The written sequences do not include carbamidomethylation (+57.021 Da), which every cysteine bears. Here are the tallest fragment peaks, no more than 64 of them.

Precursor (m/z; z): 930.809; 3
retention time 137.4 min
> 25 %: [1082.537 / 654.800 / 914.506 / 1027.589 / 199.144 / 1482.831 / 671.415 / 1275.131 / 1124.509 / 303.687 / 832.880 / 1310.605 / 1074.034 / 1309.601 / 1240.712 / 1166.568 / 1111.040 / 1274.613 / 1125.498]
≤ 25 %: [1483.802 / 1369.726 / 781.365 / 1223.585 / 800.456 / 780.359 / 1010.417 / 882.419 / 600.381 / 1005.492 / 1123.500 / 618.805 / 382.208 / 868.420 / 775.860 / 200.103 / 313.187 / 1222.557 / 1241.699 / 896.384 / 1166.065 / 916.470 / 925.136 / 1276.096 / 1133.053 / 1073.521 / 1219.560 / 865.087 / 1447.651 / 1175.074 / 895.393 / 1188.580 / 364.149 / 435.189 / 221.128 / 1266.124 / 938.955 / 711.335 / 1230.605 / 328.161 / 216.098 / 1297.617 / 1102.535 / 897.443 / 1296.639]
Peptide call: VVAQQTPGFVGADLENVLNEAALVAAR plus a calcium ion in place of two protons (+37.947 Da), site not determined - fairly confident
Protein match: ATP-dependent zinc metalloprotease FtsH (ftsH, A0AAX1K1F0)
Organism: Streptococcus mutans
Measured neutral mass: 2789.405 Da
Assigned peaks:
| m/z | ion |
|---|---|
| 600.381 | y6 |
| 671.415 | y7 |
| 800.456 | y8 |
| 914.506 | y9 |
| 1027.589 | y10 |
| 1240.712 | y12 |
| 1369.726 | y13 |
| 1482.831 | y14 |
| 882.419 | y17²⁺ |
| 1005.492 | y19²⁺ |
| 1082.537 | y21²⁺ |
| 1133.053 | y22²⁺ |
| 1296.639 | y25²⁺ |
| 199.144 | b2 |
| 1073.521 | y21-H2O²⁺ |
| 1074.034 | y21-NH3²⁺ |
| 1188.580 | y23-NH3²⁺ |
| 925.136 | parent-NH3³⁺ |
| 200.103 | AQ internal |
| 328.161 | AQQ internal |

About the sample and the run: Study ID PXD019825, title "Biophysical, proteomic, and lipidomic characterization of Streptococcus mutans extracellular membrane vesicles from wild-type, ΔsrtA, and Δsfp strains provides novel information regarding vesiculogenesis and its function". In terms of species, the sample is from Streptococcus mutans serotype C. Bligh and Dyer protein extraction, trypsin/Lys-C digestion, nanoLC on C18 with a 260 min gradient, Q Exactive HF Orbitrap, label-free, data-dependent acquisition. Recorded for this sample: material: cytoplasmic membrane; medium: Terleckyj defined medium; genotype: wild type. The protein sample was treated with trypsin for digestion. Acquisition instrument: Q Exactive HF.